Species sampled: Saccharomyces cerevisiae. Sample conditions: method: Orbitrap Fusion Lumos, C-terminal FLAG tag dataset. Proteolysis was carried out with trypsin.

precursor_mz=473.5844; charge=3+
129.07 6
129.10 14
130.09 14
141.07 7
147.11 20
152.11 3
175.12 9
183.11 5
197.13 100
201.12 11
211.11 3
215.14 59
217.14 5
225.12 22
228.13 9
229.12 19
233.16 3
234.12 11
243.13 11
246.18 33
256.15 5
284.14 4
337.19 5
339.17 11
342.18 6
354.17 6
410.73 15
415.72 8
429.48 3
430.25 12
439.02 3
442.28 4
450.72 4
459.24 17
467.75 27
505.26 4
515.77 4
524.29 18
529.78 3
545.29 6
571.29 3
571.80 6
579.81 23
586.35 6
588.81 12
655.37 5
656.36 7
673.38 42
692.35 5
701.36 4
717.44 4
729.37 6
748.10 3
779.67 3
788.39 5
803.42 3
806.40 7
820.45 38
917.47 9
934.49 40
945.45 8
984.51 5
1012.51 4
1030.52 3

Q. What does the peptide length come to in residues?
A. It has 11 residues.

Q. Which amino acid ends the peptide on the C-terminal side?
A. K, that is, lysine.

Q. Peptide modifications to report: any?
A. No reportable modification.

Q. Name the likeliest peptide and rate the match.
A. ELELNFSRPWK
ID confidence: 99%
Alternatives: none in contention

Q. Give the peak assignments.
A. 129.10 [y1-H2O]; 130.09 [y1-NH3]; 147.11 [y1]; 215.14 [a2]; 225.12 [b2-H2O]; 228.13 [int LN]; 243.13 [b2]; 256.15 [int PW-CO]; 284.14 [int PW]; 337.19 [y5^2]; 354.17 [b3-H2O]; 410.73 [y6^2]; 430.25 [y3]; 459.24 [y7-NH3^2]; 467.75 [y7^2]; 505.26 [int NFSR]; 524.29 [y8^2]; 579.81 [y9-H2O^2]; 586.35 [y4]; 588.81 [y9^2]; 655.37 [y5-H2O]; 656.36 [y5-NH3]; 673.38 [y5]; 803.42 [y6-NH3]; 820.45 [y6]; 917.47 [y7-NH3]; 934.49 [y7]